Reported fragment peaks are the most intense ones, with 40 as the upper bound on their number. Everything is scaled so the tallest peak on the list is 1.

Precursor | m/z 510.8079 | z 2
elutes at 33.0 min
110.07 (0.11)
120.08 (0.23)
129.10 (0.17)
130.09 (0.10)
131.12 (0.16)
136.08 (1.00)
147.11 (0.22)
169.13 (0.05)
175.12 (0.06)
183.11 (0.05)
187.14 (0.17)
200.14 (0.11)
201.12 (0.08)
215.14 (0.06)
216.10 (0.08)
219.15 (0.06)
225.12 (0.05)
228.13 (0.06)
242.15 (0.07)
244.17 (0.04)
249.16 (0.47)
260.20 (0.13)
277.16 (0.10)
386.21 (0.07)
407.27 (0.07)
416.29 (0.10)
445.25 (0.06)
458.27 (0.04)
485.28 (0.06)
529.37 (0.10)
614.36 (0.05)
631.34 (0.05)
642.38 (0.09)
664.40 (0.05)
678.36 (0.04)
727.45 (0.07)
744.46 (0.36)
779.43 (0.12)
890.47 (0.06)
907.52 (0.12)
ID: IYSQIGVIK [0.65]; IYSQLGVIK [0.30]
Mass alone cannot separate the I and L versions.
Interpreted peaks for the first candidate:
129.10  y1-H2O
130.09  y1-NH3
136.08  Imm-Y
147.11  y1
216.10  internal SQ
242.15  internal QI
249.16  a2
260.20  y2
277.16  b2
386.21  internal SQIG
416.29  y4
529.37  y5
744.46  y7
907.52  y8

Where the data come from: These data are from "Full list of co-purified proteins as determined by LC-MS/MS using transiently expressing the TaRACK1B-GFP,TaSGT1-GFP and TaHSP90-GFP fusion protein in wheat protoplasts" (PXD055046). Species: Triticum aestivum. Sample conditions: material: protoplasts; genotype: transient expression of TaSGT1-GFP; treatment: bait TaSGT1-GFP; time: 16 h after transfection; extract: immunoprecipitation eluate. The peptides come from proteins digested with trypsin. Fragment ions were generated by HCD.